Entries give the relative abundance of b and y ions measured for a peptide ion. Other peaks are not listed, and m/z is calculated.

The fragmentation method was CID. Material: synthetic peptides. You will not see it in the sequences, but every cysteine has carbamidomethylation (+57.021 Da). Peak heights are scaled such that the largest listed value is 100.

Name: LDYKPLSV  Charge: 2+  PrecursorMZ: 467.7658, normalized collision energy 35
205.118	23	y2
229.118	44	b2
318.202	1	y3
353.710	2	y6^2
365.710	5	b6^2
392.182	7	b3
409.226	19	b7^2
415.255	10	y4
520.277	2	b4
543.350	13	y5
617.329	2	b5
706.413	100	y6
730.413	30	b6
817.445	24	b7
821.440	15	y7

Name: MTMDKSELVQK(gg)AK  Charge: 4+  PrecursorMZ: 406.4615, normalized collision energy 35
147.113	6	y1
196.787	2	y4^3
218.150	16	y2
230.648	3	y3^2
233.095	13	b2
267.504	1	y6^3
294.677	10	y4^2
304.133	1	b5^2
339.529	5	y8^3
344.211	11	y5^2
347.649	3	b6^2
364.136	4	b3
382.228	23	y9^3
400.753	1	y6^2
412.170	3	b7^2
420.570	2	y10^3
460.288	50	y3
464.250	62	y11^3
468.712	20	b8^2
469.232	30	b11^3
479.163	14	b4
492.911	8	b12^3
497.933	100	y12^3
508.790	36	y8^2
518.246	16	b9^2
572.838	8	y9^2
582.275	5	b10^2
588.346	32	y4
607.258	2	b5
630.351	17	y10^2
687.415	3	y5
694.290	2	b6
695.872	1	y11^2
738.863	1	b12^2
823.332	2	b7
936.417	6	b8

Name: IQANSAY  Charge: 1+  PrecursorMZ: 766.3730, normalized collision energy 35
242.150	5	b2
313.187	7	b3
340.150	2	y3
427.230	13	b4
454.193	10	y4
514.262	23	b5
525.230	29	y5
585.299	100	b6
653.289	3	y6

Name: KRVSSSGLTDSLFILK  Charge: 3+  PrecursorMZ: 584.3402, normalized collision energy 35
187.144	1	y3^2
260.197	12	y2
260.678	3	y4^2
285.203	4	b2
317.220	2	y5^2
323.188	3	b6^2
351.698	7	b7^2
373.281	11	y3
384.272	3	b3
408.240	64	b8^2
418.250	2	y7^2
458.764	42	b9^2
468.774	15	y8^2
471.304	9	b4
516.278	48	b10^2
520.349	37	y4
525.316	5	y9^2
553.826	3	y10^2
558.336	8	b5
559.794	12	b11^2
597.342	2	y11^2
616.336	22	b12^2
633.433	22	y5
640.858	1	y12^2
645.368	9	b6
684.374	2	y13^2
689.870	18	b13^2
702.389	24	b7
720.465	70	y6
733.909	2	y14^2
746.412	49	b14^2
802.954	60	b15^2
811.959	8	y15^2
815.473	44	b8
835.492	100	y7
916.521	2	b9
936.540	97	y8
1031.548	3	b10
1049.624	3	y9
1106.646	3	y10

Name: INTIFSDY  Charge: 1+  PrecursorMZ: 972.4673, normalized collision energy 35
297.108	4	y2
329.182	15	b3
384.140	3	y3
442.266	18	b4
531.209	36	y4
589.334	29	b5
644.293	15	y5
676.366	10	b6
745.340	22	y6
791.393	100	b7
859.383	13	y7

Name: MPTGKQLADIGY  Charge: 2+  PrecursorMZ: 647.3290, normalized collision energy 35
182.081	2	y1
229.101	10	b2
239.103	23	y2
330.148	9	b3
352.187	19	y3
387.170	2	b4
414.226	4	b8^2
454.248	3	y8^2
467.214	16	y4
471.739	53	b9^2
482.759	5	y9^2
515.265	20	b5
528.281	100	b10^2
533.282	10	y10^2
538.251	14	y5
556.792	64	b11^2
581.809	49	y11^2
756.407	26	b7
779.393	4	y7
827.444	46	b8
907.488	5	y8
942.471	55	b9
964.510	13	y9
1055.555	27	b10
1065.557	12	y10
1112.577	7	b11
1162.610	11	y11

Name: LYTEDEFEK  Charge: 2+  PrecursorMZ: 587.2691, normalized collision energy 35
277.155	19	b2
378.202	5	b3
530.727	2	y8^2
552.266	2	y4
667.293	9	y5
796.336	12	y6
897.384	100	y7
898.383	28	b7
1027.426	2	b8
1060.447	5	y8

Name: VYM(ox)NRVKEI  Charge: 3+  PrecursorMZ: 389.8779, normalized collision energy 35
263.139	7	b2
340.663	1	b5^2
379.730	10	y6^2
453.247	57	y7^2
518.766	3	b8^2
534.779	100	y8^2

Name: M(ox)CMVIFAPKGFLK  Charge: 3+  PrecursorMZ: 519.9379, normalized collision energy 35
260.197	2	y2
308.073	12	b2
345.221	20	y6^2
380.739	12	y7^2
407.265	6	y3
439.114	10	b3
454.274	24	y8^2
464.287	8	y4
510.816	41	y9^2
538.182	8	b4
560.350	41	y10^2
576.274	2	b10^2
592.382	4	y5
625.870	100	y11^2
649.808	8	b11^2
651.266	14	b5
689.434	24	y6
705.885	31	y12^2
760.472	10	y7
798.335	8	b6
869.372	6	b7
907.540	8	y8
1020.624	2	y9

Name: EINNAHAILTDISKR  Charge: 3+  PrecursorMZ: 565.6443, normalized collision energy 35
175.119	5	y1
243.134	5	b2
252.169	8	y4^2
303.214	3	y2
309.682	5	y5^2
340.162	3	b6^2
357.177	3	b3
360.206	15	y6^2
390.246	23	y3
416.748	15	y7^2
432.222	3	b8^2
471.220	5	b4
473.290	10	y8^2
503.330	18	y4
508.809	10	y9^2
539.288	8	b10^2
542.257	8	b5
577.338	44	y10^2
612.857	26	y11^2
618.357	21	y5
653.344	5	b12^2
669.878	33	y12^2
719.405	33	y6
726.900	100	y13^2
760.907	5	b14^2
783.442	10	y14^2
832.489	10	y7
945.573	3	y8